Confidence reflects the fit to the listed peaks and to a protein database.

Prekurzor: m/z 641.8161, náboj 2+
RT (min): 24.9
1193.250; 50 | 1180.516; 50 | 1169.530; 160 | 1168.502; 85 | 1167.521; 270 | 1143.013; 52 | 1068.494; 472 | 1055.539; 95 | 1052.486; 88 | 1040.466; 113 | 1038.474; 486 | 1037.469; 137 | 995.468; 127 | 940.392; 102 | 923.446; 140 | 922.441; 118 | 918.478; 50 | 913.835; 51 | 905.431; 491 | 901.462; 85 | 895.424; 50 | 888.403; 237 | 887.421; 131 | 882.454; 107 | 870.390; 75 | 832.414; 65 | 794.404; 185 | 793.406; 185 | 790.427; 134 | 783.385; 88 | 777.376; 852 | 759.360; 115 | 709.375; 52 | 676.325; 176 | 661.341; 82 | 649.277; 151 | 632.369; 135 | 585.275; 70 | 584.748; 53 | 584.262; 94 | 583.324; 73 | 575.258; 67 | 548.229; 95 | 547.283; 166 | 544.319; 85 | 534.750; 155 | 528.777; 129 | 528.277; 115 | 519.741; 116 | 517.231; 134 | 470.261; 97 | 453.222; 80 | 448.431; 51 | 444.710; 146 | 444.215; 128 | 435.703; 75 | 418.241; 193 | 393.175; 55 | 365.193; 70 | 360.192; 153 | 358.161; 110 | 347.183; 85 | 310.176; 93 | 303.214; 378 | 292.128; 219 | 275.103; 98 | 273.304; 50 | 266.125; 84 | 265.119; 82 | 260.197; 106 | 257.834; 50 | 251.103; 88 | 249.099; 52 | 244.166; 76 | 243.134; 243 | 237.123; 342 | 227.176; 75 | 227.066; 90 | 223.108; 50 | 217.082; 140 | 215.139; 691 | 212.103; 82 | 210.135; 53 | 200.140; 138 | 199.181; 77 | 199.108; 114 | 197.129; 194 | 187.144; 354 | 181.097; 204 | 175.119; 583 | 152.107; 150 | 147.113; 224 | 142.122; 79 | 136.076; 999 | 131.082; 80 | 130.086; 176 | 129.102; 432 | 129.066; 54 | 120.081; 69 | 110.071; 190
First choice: LTYQTEEDRK
Chance of being right: 99%
Molecular formula: C54H87N15O21
Monoisotopic mass: 1281.6201 Da
Bond coverage: 9 of 9
Fragment annotation:
m/z 136.076: immonium Y
m/z 777.376: y6
m/z 215.139: b2
m/z 905.431: y7
m/z 1068.494: y8
m/z 129.102: y1-H2O
m/z 303.214: y2
m/z 187.144: a2
m/z 237.123: int(TY-CO)
m/z 888.403: y7-NH3
m/z 147.113: y1
m/z 292.128: int(YQ)
m/z 197.129: b2-H2O
m/z 418.241: y3
m/z 676.325: y5
m/z 130.086: y1-NH3
m/z 547.283: y4
m/z 534.750: y8++
m/z 360.192: b3-H2O
m/z 444.710: y7-NH3++
m/z 887.421: y7-H2O
m/z 444.215: y7-H2O++
m/z 759.360: y6-H2O
m/z 265.119: int(TY)
m/z 453.222: y7++
m/z 585.275: y9++
m/z 393.175: int(TYQ)

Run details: The specimen is from Homo sapiens. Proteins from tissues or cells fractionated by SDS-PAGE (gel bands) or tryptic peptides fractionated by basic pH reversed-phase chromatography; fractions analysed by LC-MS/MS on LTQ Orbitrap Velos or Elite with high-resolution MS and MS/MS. Sample conditions: clinical group: histologically normal; time: adult; material: heart; extract: SDS-PAGE gel protein fractionation; method: gel fractionation, LTQ Orbitrap Elite; fraction: 14. Ions fragmented via HCD.